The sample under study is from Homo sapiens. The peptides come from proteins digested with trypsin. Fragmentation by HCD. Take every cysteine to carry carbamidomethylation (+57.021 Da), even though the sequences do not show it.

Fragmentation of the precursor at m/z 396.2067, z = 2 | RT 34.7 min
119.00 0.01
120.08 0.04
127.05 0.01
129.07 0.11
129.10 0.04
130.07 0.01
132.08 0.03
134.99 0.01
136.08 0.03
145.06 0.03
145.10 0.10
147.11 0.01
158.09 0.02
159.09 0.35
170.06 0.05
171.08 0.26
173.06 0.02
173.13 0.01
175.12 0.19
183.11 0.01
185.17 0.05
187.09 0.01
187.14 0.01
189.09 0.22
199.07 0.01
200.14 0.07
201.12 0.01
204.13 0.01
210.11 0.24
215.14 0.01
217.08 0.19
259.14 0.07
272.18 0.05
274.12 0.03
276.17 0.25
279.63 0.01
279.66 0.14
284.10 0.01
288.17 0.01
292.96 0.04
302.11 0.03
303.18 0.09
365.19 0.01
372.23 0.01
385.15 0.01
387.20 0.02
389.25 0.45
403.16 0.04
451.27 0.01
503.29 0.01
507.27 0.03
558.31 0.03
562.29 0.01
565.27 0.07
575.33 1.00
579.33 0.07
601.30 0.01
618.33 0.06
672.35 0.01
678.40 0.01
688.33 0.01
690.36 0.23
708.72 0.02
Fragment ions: 175.12 -> y_1, 276.17 -> y_2, 389.25 -> y_3, 575.33 -> y_4, 288.17 -> y_4^2, 690.36 -> y_5, 217.08 -> b_2, 403.16 -> b_3, 158.09 -> y_1-NH3, 259.14 -> y_2-NH3, 372.23 -> y_3-NH3, 558.31 -> y_4-NH3, 279.66 -> y_4-NH3^2, 672.35 -> y_5-H2O, 199.07 -> b_2-H2O, 385.15 -> b_3-H2O, 189.09 -> a_2, 387.20 -> precursor-H2O^2, 187.14 -> internal IT-CO, 215.14 -> internal IT, 274.12 -> internal DW-CO, 302.11 -> internal DW, 159.09 -> imm W
Leading candidate: TDWITR
Chance of being right: 99%
PTMs: none
Theoretical neutral mass: 790.3974 Da
Precursor mass error: +1.9 ppm
Explained intensity: 66%
Bonds covered: 5 of 5
From protein: Ephrin type-A receptor 4 (EPHA4, P54764)
Residues: 86-91
Species: Homo sapiens
Neutral mass: 790.399 Da
Order not shown by the fragments: none